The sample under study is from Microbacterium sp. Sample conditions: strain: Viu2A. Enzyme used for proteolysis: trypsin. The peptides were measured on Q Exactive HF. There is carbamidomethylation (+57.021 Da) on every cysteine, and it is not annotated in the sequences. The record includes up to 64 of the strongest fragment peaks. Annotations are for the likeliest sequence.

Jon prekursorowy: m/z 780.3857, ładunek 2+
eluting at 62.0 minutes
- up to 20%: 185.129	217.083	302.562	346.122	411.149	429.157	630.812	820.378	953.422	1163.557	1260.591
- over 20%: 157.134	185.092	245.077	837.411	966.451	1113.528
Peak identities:
y8	953.422
y10 +PI	1163.557
y11 +P	1260.591
y11++	630.812
b2 +AI	185.129
a2	157.134
Leading candidate: AIDPPISIQDSM[Oxidation]EK - 0.90
PTMs: oxidation on M12; Monoisotopic mass: 1558.7549 Da; Error: +1.3 ppm; Explained intensity: 24%; Bonds covered: 4 of 13; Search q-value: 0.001